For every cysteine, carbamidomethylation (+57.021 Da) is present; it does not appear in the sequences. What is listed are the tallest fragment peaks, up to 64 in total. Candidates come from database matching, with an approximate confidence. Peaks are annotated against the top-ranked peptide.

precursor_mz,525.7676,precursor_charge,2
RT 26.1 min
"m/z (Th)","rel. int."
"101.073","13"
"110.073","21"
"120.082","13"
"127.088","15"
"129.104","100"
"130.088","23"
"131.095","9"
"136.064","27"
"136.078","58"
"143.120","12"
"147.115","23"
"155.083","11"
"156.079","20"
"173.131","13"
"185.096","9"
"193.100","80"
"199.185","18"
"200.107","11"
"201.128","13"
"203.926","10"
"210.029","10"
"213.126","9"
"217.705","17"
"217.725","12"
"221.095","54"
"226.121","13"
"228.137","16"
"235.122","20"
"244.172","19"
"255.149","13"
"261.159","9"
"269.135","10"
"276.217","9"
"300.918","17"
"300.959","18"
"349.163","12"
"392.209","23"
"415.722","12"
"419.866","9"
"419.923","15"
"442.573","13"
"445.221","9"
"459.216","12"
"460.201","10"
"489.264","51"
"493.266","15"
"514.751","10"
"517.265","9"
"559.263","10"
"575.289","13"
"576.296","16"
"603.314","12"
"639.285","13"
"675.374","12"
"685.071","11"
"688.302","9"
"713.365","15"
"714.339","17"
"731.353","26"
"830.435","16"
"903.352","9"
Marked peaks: 156.079 [y1 +H]; 255.149 [y2 +V]; 392.209 [y3 +H]; 489.264 [y4 +P]; 603.314 [y5 +N]; 830.435 [y7 +VQ]; 415.722 [y7++]; 221.095 [b2 +GY]; 714.339 [y6-NH3]; 193.100 [a2]; 101.073 [Q immonium]; 110.073 [H immonium]; 136.078 [Y immonium]
Possible sequences:
1. GYVQNPHVH, probability 99%
PTMs: none; Molecular formula: C47H67N15O13; Mass error: +15.6 ppm; Cleavages seen: 6 of 8; From protein: 33 kDa chaperonin (hslO, A0A1D2KFB8); Location: 88-96; Cleavage: one end was not made by the enzyme

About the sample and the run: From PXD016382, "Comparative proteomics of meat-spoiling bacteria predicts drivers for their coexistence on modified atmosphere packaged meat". Conditions of this sample: material: bacterial cells; medium: meat simulation medium; time: exponential growth phase. Protease for the digest: trypsin. Data were collected with HCD fragmentation on Q Exactive HF-X.